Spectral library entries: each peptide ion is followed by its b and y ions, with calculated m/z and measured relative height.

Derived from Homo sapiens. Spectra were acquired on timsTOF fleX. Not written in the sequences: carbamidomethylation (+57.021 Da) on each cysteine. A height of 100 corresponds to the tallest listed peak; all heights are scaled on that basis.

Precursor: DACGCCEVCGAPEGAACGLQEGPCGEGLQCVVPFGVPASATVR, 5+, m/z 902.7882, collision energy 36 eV
• 400.735 : 42 [y(8)++]
• 533.304 : 33 [y(5)+]
• 551.306 : 31 [y(11)++]
• 564.154 : 4 [b(5)+]
• 600.840 : 52 [y(12)++]
• 604.341 : 26 [y(6)+]
• 701.394 : 100 [y(7)+]
• 724.185 : 20 [b(6)+]
• 794.419 : 29 [y(15)++]
• 800.462 : 16 [y(8)+]
• 853.227 : 9 [b(7)+]
• 857.484 : 43 [y(9)+]
• 879.472 : 21 [y(17)++]
• 952.296 : 14 [b(8)+]
• 1004.552 : 10 [y(10)+]
• 1052.519 : 27 [y(20)++]
• 1101.046 : 18 [y(21)++]
• 1101.605 : 34 [y(11)+]
• 1112.326 : 11 [b(9)+]
• 1169.348 : 34 [b(10)+]
• 1194.078 : 17 [y(23)++]
• 1200.674 : 10 [y(12)+]
• 1240.385 : 34 [b(11)+]
• 1299.742 : 18 [y(13)+]
• 1594.539 : 5 [b(15)+]

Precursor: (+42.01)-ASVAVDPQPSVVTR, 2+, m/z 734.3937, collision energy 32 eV
• 201.087 : 33 [b(2)+]
• 300.155 : 43 [b(3)+]
• 371.193 : 100 [b(4)+]
• 375.235 : 36 [y(3)+]
• 470.261 : 30 [b(5)+]
• 585.288 : 47 [b(6)+]
• 658.388 : 92 [y(6)+]
• 786.447 : 45 [y(7)+]
• 810.399 : 59 [b(8)+]
• 883.500 : 81 [y(8)+]
• 907.452 : 39 [b(9)+]
• 998.527 : 79 [y(9)+]
• 1097.595 : 68 [y(10)+]
• 1168.632 : 29 [y(11)+]

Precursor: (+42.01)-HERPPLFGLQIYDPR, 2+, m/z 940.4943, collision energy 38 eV
• 550.262 : 39 [y(4)+]
• 663.346 : 67 [y(5)+]
• 904.489 : 65 [y(7)+]
• 976.500 : 100 [b(8)+]
• 1217.643 : 20 [b(10)+]
• 1330.727 : 19 [b(11)+]